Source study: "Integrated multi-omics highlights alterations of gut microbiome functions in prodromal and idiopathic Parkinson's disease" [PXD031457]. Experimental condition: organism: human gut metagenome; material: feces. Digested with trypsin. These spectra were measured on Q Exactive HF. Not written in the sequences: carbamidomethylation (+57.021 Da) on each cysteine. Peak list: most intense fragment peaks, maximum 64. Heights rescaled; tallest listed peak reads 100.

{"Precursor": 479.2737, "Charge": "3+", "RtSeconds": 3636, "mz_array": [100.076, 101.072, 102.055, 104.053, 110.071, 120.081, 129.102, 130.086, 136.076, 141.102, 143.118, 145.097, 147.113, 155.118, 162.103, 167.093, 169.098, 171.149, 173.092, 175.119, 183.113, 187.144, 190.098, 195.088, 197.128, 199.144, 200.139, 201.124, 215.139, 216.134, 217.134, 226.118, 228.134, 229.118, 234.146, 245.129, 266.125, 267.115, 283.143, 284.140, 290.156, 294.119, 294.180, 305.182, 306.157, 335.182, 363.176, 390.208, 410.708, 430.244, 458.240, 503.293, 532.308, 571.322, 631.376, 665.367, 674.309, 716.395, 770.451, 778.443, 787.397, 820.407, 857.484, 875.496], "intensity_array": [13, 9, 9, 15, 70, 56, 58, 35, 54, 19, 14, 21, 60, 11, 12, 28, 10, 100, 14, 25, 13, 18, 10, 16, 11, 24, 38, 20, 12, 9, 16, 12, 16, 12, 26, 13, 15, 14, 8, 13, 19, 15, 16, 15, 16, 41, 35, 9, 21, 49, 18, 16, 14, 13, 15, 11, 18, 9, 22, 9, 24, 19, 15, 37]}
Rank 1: VVPAGHPFVNIASK
Match confidence: confident, 99%
Mods: none
Elemental formula: C67H106N18O17
Calculated monoisotopic mass: 1434.7983 Da
Precursor mass error: +0.7 ppm
Bonds covered: 8 of 13
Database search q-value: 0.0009
Residues the ladder does not order: P3-H6, N10-I11
Fragment annotation:
147.11: y1
234.15: y2
305.18: y3
532.31: y5
631.38: y6
778.44: y7
875.50: y8
199.14: b2
129.10: y1-18
130.09: y1-17
216.13: y2-18
201.12: y4-17(2+)
857.48: y8-18
171.15: a2
226.12: internal-PAG
266.13: internal-AGH
363.18: internal-PAGH
458.24: internal-PFVN
571.32: internal-PFVNI
110.07: immonium H
120.08: immonium F